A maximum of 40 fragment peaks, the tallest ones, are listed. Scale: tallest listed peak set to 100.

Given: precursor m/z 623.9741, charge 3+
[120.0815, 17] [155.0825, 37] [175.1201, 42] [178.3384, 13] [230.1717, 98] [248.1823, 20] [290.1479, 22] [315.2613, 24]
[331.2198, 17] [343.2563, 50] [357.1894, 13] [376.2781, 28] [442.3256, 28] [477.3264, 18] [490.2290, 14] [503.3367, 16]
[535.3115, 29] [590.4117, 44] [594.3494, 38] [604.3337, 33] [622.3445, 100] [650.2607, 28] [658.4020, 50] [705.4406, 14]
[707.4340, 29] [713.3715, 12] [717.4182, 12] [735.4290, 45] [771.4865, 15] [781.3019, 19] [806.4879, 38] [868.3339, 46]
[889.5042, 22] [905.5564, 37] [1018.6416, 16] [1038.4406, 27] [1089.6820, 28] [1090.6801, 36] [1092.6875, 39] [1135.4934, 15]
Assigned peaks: 120.0815 [F immonium] | 175.1201 [y1] | 230.1717 [cleaved tag] | 290.1479 [y2] | 331.2198 [b1] | 490.2290 [y4] | 535.3115 [b3] | 594.3494 [a4] | 604.3337 [b4-H2O] | 622.3445 [b4] | 650.2607 [y5] | 707.4340 [a5] | 717.4182 [b5-H2O] | 735.4290 [b5] | 781.3019 [y6] | 868.3339 [y7] | 889.5042 [b7] | 1038.4406 [y9] | 1135.4934 [y10]
Candidate: [TMT6plex]-TFGSLPGLSMC[Carbamidomethyl]AEDR
P(correct): 0.99
Chemical formula: C76[13C]4H129N20[15N]O26S2; Error: +2.2 ppm; Share of listed intensity explained: 53%; Observed mass: 1868.900 Da; Peptide ends: one end was not made by the enzyme; Residues whose order the peaks leave open: F2-G3, A12-E13

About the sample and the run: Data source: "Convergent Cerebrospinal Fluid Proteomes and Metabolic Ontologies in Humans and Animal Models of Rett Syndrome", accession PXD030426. The study's record names Homo sapiens and Rattus norvegicus. Digest: trypsin. Fragmentation by HCD; spectra measured on Orbitrap Fusion Lumos.